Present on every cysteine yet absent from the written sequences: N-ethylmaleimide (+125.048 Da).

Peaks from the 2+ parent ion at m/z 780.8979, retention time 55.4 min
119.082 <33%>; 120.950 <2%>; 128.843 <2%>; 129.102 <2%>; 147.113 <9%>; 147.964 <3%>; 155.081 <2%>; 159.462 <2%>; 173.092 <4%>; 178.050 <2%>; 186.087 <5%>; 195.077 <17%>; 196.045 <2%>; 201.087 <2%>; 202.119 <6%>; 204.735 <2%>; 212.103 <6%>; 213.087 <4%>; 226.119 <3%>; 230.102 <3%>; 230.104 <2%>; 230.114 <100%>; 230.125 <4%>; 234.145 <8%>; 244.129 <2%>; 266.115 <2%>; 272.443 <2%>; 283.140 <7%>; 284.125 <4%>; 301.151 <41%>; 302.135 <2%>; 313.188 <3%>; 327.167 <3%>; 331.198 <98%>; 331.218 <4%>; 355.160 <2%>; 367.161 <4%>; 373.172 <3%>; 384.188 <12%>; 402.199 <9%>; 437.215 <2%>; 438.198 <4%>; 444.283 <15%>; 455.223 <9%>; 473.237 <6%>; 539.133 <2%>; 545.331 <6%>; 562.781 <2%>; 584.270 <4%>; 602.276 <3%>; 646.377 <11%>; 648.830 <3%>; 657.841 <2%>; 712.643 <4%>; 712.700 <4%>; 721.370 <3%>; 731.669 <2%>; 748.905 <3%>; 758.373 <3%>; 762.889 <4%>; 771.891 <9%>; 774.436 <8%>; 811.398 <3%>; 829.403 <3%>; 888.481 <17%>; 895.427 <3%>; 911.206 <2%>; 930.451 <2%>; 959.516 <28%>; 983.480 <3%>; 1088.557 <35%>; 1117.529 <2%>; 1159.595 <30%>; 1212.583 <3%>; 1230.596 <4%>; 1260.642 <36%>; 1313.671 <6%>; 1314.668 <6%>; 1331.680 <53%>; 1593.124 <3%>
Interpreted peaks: y1-H2O 129.102 | y1 147.113 | internal AT-H2O 155.081 | internal AT 173.092 | internal AN 186.087 | internal AE 201.087 | a2 202.119 | b2-H2O 212.103 | b2-NH3 213.087 | internal ATA-H2O 226.119 | b2 230.114 | y2 234.145 | internal ATA 244.129 | b3-H2O 283.140 | b3-NH3 284.125 | b3 301.151 | internal TAE 302.135 | y3-H2O 313.188 | y3 331.198 | internal ATAE 373.172 | b4-H2O 384.188 | b4 402.199 | y4 444.283 | b5-H2O 455.223 | b5 473.237 | y5 545.331 | b6-H2O 584.270 | b6 602.276 | y6 646.377 | y14-H2O²⁺ 721.370 | precursor-H2O²⁺ 771.891 | y7 774.436 | y8 888.481 | y9 959.516 | y10 1088.557 | y11 1159.595 | b12-H2O 1212.583 | b12 1230.596 | y12 1260.642 | y13-H2O 1313.671 | y13-H2O isotope 1314.668 | y13 1331.680
Proposed peptide: TQATAEANQTTLPSK (0.99)
Modifications: none
Theoretical neutral mass: 1559.7791 Da
Explained intensity: 81%
Cleavages seen: 13 of 14
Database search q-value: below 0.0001
Neutral mass: 1559.781 Da
Stretches of unproven order: T1-Q2

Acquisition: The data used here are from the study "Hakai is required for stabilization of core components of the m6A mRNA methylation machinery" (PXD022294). The sample derives from Drosophila melanogaster. Experimental condition: strain: S2R+; material: cells; genotype: control knockdown (lacZ dsRNA). Enzymatic digestion was performed using trypsin. Measured on Q Exactive Plus (HCD).